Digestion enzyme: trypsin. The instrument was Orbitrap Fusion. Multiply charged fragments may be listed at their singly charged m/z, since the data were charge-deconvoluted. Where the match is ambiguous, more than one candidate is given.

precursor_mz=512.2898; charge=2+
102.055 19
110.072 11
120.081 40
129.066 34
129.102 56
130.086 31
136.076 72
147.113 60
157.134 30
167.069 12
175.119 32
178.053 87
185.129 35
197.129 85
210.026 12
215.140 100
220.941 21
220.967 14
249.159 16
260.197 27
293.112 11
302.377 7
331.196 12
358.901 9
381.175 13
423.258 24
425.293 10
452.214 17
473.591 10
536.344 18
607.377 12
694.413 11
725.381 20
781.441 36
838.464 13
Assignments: 147.113: y1 +K | 260.197: y2 +L | 423.258: y3 +Y | 536.344: y4 +I | 607.377: y5 +A | 694.413: y6 +S | 781.441: y7 +S | 129.102: y1-H2O | 130.086: y1-NH3 | 102.055: a1 | 215.140: a2 | 157.134: int. AI-CO | 185.129: int. AI | 136.076: Y immonium
Candidate: ELSSAIYLK
ID confidence: 99%
PTMs: none | Elemental formula: C47H78N10O15 | Mass error: +0.2 ppm | Explained intensity: 52% | Bond coverage: 7 of 8 | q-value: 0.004